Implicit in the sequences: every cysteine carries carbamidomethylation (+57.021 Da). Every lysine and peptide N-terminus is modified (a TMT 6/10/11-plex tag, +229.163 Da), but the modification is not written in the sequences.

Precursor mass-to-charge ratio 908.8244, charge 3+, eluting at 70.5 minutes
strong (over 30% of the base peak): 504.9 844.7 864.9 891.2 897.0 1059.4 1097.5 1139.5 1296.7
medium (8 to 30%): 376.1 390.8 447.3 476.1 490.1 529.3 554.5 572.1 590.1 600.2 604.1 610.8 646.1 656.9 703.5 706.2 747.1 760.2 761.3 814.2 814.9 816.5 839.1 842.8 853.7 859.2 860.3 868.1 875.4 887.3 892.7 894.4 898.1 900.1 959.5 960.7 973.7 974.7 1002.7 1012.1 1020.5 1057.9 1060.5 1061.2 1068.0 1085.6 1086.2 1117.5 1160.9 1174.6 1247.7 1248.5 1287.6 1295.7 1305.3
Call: DGVANVAEDVLVDTPIALVQVSDR (good, 90%)
Mods: only the fixed ones; Calculated monoisotopic mass: 2723.4544 Da; Matched intensity: 14%; Bond coverage: 8 of 23; Protein: Protocadherin-7 (PCDH7, O60245); Position in protein: 427-450; Precursor neutral mass: 2723.451 Da; Order taken from the database: D1-A4, V6-T14, P15-A17, S22-R24
Explained peaks:
y4: 476.1
b4: 572.1
y5: 604.1
y6: 703.5
y7: 816.5
b18-H2O^2: 1002.7
y19^2: 1020.5
b19^2: 1061.2
y10: 1097.5
b21^2: 1174.6
b11-NH3 or y12-H2O: 1295.7

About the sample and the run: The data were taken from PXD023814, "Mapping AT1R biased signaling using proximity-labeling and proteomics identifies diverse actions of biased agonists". The sample derives from Homo sapiens. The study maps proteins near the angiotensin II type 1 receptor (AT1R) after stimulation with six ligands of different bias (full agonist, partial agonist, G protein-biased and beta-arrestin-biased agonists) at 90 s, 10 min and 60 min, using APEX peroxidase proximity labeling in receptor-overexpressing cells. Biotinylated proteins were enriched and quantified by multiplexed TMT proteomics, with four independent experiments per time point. Sample details: material: cells (streptavidin-enriched proximity-labeled proteins); genotype: doxycycline-inducible AT1R-APEX overexpression; extract: biotin-streptavidin enrichment; method: TMT multiplexed labeling, Orbitrap. Enzyme used for proteolysis: trypsin. Fragmented using CID. Fragment tolerance: 0.5 m/z.